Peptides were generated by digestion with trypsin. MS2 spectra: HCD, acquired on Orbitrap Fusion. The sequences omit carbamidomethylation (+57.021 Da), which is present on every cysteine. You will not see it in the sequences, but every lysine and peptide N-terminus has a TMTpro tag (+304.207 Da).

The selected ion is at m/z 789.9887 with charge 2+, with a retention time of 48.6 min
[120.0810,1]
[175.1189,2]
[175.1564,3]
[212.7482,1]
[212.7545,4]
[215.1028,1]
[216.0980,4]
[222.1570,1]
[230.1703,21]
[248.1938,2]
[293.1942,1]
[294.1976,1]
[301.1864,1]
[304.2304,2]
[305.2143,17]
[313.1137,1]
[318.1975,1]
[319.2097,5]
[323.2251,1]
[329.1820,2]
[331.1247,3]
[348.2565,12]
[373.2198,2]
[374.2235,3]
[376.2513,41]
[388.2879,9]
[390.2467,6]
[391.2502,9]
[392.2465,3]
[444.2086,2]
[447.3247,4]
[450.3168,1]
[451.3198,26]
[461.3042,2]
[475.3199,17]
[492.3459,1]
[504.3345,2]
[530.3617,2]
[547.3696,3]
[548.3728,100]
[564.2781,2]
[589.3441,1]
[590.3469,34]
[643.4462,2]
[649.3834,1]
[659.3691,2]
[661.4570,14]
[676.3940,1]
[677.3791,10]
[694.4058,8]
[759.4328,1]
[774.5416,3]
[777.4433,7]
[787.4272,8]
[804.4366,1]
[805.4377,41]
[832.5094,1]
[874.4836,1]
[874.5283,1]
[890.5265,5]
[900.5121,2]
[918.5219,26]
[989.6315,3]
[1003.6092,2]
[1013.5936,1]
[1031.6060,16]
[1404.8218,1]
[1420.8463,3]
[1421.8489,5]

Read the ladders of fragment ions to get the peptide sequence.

Neutral precursor mass: 1577.963 Da, from m/z 789.9887 at charge 2+.

Here is the y series, read from the C-terminus and starting from water plus a proton (19.018):
y1 451.3198: +432.3020 = K(+304.21)
y2 548.3728: +97.0530 = P
y3 661.4570: +113.0842 = L/I
y4 774.5416: +113.0846 = L/I
y6 989.6315: +215.0899 = a gap that may be N + T, or Q + S (this step gives no order)
Remainder from the last y ion to MH+: 589.34 = a gap that may be E + R, or V + W, after taking off the terminal +304.21 (this step gives no order)

b series read N-terminus first; origin at a proton (1.007):
b1 376.2513: +375.2440 = A with the terminal +304.21
b2 475.3199: +99.0686 = V
b3 590.3469: +115.0270 = D
b4 677.3791: +87.0322 = S
b5 805.4377: +128.0586 = Q
b6 918.5219: +113.0842 = L/I
b7 1031.6060: +113.0841 = L/I
Spacing between the final b ion and MH+ minus water: 529.35 = a gap that may be K(+304.21) + P (this step gives no order)

For the matched peptide, AVDSQILPK, the calculated mass is 1577.964 Da. The masses do not tell L from I, so that choice is not read from the ladders.

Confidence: 99%
Peaks accounted for:
215.1028,VD internal
216.0980,SQ internal
305.2143,whole tag
313.1137,DSQ-H2O internal
329.1820,SQI internal
331.1247,DSQ internal
348.2565,a1
376.2513,b1
444.2086,DSQI internal
447.3247,a2
451.3198,y1
475.3199,b2
530.3617,y2-H2O
548.3728,y2
590.3469,b3
643.4462,y3-H2O
649.3834,a4
659.3691,b4-H2O
661.4570,y3
677.3791,b4
774.5416,y4
777.4433,a5
787.4272,b5-H2O
805.4377,b5
890.5265,a6
900.5121,b6-H2O
918.5219,b6
989.6315,y6
1003.6092,a7
1013.5936,b7-H2O
1031.6060,b7